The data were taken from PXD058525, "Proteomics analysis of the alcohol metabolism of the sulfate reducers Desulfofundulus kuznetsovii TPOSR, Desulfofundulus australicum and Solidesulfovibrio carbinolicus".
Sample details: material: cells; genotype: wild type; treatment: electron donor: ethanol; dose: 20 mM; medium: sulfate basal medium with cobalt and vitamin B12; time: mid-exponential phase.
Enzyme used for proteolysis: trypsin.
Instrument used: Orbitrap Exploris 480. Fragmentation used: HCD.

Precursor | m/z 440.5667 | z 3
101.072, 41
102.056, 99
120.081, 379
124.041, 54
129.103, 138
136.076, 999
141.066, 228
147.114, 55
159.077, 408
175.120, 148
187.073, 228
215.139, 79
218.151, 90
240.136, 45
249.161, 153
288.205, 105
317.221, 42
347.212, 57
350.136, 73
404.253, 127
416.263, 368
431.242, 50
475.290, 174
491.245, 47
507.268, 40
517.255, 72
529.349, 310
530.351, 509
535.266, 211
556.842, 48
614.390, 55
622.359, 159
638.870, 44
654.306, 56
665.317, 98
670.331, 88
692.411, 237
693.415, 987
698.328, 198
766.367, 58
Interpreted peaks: 147.114: y_1 | 218.151: y_2 | 317.221: y_3 | 404.253: y_4 | 475.290: y_5 | 622.359: y_6 | 535.266: b_4 | 698.328: b_5 | 129.103: y_1-H2O | 517.255: b_4-H2O | 507.268: a_4 | 670.331: a_5 | 120.081: immonium F | 136.076: immonium Y
Peptide candidates:
1. NRYTYFASVAK (99%)
Modified residues: none | Formula: C61H90N16O17 | Calculated monoisotopic mass: 1318.6670 Da | Precursor error: +8.5 ppm | Share of listed intensity explained: 38% | Source protein: Rubrerythrin (C3Y92_16245, A0A4P6HN74) | Order taken from the database: N1-T4